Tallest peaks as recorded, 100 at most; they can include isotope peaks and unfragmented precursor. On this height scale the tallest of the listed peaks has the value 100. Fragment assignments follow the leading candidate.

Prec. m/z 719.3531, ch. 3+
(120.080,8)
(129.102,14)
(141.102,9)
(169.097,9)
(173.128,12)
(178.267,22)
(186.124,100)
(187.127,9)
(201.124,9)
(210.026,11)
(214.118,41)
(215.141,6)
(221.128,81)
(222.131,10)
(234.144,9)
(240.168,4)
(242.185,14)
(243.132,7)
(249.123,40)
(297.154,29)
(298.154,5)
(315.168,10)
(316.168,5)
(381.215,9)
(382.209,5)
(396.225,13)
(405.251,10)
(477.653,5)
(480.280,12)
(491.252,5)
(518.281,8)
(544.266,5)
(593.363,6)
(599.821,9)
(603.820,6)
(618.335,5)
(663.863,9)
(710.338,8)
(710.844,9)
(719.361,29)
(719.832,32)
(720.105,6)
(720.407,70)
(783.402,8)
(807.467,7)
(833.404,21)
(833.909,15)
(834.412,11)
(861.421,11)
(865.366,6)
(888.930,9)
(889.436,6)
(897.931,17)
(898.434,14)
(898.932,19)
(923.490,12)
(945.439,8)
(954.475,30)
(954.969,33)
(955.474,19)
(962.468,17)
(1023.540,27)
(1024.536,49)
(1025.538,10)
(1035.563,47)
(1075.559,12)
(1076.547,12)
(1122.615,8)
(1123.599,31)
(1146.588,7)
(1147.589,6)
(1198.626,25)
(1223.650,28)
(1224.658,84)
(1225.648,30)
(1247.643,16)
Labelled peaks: 618.34 y(4), 861.42 y(6), 962.47 y(7), 1075.56 y(8), 1146.59 y(9), 1247.64 y(10), 833.40 y(14)^2, 897.93 y(15)^2, 954.48 y(16)^2, 249.12 b(2), 491.25 b(4), 945.44 y(7)-17, 888.93 y(15)-18^2, 221.13 a(2), 120.08 Imm-F, 222.13 a(2) iso1, 833.91 y(14)^2 iso1, 834.41 y(14)^2 iso2, 889.44 y(15)-18^2 iso1, 898.43 y(15)^2 iso1, 898.93 y(15)^2 iso2, 954.97 y(16)^2 iso1, 955.47 y(16)^2 iso2, 1147.59 y(9) iso1
Best hit: TFLETSTETALTNEWEKR (99%)
Modified residues: none
Elemental formula: C94H146N24O34
Calculated mass: 2155.0433 Da
Cleavages seen: 9 of 17
Source protein: Band 4.1-like protein 3 (Epb41l3, Q9WV92)
Protein's organism: Mus musculus
Order taken from the database: T1-F2, T5-E8, N13-E14, W15-R18
Probably mixed in: NVTVTDVDIVFSK, charge 2, m/z 718.89; its peaks: 214.12 b(2), 234.14 y(2), 315.17 b(3), 381.22 y(3), 480.28 y(4), 593.36 y(5), 1023.54 y(9), 1223.65 y(11)

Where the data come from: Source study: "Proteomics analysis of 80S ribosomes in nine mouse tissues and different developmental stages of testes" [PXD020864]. Derived from Mus musculus. Conditions of this sample: material: brain; time: adult; extract: 80S ribosome (monosome) proteins. Digestion of the proteins employed trypsin. Which instrument and fragmentation? Orbitrap Fusion Lumos and HCD.